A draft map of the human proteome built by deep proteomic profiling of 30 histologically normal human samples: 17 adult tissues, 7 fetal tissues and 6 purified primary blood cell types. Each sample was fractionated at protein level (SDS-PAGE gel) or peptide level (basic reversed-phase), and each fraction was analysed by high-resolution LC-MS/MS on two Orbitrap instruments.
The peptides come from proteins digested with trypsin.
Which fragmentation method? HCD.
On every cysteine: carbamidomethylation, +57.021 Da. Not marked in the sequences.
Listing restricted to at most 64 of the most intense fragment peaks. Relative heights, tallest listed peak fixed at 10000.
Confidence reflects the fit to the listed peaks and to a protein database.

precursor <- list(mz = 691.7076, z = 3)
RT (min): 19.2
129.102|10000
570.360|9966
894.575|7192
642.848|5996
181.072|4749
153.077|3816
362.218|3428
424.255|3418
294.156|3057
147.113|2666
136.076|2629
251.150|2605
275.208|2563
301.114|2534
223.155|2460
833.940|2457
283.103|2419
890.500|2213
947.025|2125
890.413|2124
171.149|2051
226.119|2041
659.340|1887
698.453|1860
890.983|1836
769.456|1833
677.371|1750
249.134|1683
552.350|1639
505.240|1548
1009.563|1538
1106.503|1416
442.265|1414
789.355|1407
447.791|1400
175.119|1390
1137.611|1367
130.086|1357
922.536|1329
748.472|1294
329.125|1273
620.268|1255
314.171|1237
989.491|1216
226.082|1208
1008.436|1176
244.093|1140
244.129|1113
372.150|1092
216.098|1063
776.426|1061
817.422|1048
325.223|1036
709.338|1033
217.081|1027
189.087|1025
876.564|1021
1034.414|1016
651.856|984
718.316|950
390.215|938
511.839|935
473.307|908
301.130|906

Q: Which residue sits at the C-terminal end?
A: Lysine, symbol K.

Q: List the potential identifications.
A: [+43.0058]-HLLDDNGQDKPVKPPTKK (99%)

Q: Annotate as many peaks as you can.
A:
y1: 147.113
y2: 275.208
y4: 473.307
y5: 570.360
y6: 698.453
y8: 894.575
y8²⁺: 447.791
y9²⁺: 511.839
y14²⁺: 776.426
y15²⁺: 833.940
y17²⁺: 947.025
b1: 181.072
b2: 294.156
y1-H2O: 129.102
y1-NH3: 130.086
y5-H2O: 552.350
y8-H2O: 876.564
b9-NH3: 1034.414
a1: 153.077
internal GQD: 301.114
internal KPV: 325.223
internal KPPT: 424.255